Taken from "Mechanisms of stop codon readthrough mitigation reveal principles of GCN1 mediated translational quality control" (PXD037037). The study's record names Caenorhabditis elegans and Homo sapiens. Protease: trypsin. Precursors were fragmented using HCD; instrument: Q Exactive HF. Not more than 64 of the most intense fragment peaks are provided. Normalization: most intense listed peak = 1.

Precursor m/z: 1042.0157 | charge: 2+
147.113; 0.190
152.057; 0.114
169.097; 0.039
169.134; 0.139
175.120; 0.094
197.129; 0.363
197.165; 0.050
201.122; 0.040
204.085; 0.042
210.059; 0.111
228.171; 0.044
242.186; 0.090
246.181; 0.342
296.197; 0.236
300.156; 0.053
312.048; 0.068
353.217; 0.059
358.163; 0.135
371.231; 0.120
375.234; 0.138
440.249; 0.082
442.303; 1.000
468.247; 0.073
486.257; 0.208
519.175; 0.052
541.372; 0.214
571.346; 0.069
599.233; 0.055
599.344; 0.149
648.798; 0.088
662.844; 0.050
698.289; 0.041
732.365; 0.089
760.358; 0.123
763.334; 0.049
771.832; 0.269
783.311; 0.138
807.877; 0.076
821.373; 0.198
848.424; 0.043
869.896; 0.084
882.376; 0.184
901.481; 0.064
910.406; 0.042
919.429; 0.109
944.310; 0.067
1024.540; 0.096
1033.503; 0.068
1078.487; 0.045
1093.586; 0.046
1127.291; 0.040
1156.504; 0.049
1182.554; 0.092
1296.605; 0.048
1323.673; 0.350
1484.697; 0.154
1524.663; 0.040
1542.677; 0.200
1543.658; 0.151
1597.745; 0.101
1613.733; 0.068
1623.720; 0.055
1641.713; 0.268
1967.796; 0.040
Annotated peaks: nothing assigned
Interpretation: not identified